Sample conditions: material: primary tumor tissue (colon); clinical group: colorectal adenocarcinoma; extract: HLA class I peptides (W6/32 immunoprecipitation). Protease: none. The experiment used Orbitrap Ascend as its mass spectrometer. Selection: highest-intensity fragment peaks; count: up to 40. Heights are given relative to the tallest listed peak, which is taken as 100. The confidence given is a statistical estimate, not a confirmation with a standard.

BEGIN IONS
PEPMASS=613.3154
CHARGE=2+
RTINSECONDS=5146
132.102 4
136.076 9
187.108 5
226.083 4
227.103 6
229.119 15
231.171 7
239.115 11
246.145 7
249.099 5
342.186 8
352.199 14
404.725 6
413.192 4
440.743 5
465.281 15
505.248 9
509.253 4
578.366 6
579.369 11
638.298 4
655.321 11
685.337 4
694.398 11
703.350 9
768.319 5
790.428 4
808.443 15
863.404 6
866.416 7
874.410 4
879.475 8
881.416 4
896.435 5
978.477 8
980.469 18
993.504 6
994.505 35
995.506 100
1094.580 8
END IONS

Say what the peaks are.
132.102 -> y_1 +L; 246.145 -> y_2 +N; 413.192 -> b_3 +QHF; 655.321 -> b_5 +LE; 881.416 -> b_7 +PE; 229.119 -> y_2-NH3; 249.099 -> b_2-NH3; 509.253 -> b_4-NH3; 638.298 -> b_5-NH3; 863.404 -> b_7-H2O

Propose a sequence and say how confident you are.
- QHFLEPEVNL [secure]
Further peaks fit a co-eluting peptide: THIILDNADVL [z=2] - 231.171 -> y_2; 239.115 -> b_2; 352.199 -> b_3; 465.281 -> b_4; 578.366 -> b_5; 993.504 -> b_9